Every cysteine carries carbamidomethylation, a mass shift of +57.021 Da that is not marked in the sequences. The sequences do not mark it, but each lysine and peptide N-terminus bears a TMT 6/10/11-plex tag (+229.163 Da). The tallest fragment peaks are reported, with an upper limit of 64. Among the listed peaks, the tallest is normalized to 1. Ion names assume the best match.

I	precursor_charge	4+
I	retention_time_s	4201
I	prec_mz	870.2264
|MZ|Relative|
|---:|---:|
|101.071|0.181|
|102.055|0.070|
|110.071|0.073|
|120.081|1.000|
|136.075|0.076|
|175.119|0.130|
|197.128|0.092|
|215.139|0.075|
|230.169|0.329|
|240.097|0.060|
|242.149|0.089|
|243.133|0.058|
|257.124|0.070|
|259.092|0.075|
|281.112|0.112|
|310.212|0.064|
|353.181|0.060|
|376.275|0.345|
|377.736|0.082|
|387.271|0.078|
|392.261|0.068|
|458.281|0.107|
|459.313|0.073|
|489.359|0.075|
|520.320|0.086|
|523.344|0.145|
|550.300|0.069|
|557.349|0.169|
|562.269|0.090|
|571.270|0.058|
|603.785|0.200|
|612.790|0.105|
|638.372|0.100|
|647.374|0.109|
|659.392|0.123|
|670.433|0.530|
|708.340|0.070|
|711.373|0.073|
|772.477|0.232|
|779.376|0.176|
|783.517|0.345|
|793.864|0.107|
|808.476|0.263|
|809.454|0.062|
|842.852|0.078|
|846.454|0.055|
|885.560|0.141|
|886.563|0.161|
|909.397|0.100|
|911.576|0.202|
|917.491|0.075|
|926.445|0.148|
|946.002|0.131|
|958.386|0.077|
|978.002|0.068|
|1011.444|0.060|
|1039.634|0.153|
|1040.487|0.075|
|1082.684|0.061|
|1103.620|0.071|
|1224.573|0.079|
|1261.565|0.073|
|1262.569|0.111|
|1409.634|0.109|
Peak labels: 101.071 immonium Q; 102.055 immonium E; 230.169 whole tag; 257.124 AQG internal; 376.275 y1; 458.281 b2; 459.313 y2-CH4SO; 557.349 b3; 647.374 y4-CH4SO; 670.433 b4; 711.373 y4; 783.517 b5; 911.576 b6; 946.002 y14-CH4SO 2+; 978.002 y14 2+; 1039.634 b7
Ranking:
* IDVLLQQIEELGSEGKVEEAQGMM[Oxidation]K (confidence 45%)
* IDVLLQQIEELGSEGKVEEAQGM[Oxidation]MK (confidence 40%)
Localization is not certain.
Organism: Homo sapiens
Neutral mass: 3476.876 Da
Apparently also in the isolation window: QTVTLLLTVFGEDDQSQDVLR/3 at m/z 869.47, with 175.119 y1; 387.271 y3; 659.392 b4; 772.477 b5; 885.560 b6; 1261.565 y11

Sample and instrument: The sample originates from Homo sapiens. Cells lysed in RapiGest/HEPES, reduced (DTT), alkylated (iodoacetamide), two-step trypsin digestion, iST desalting, TMT-10plex labelling, high-pH reversed-phase fractionation; nanoLC C18 on Q Exactive Plus, DDA top-10. Recorded for this sample: strain: A549; material: cells; time: 3 days after transfection; medium: DMEM with 10% fetal calf serum; mixed conditions: siControl and siKMT9alpha knock-down, 4 replicates each. Protein cleavage by trypsin. Fragmentation was carried out by HCD.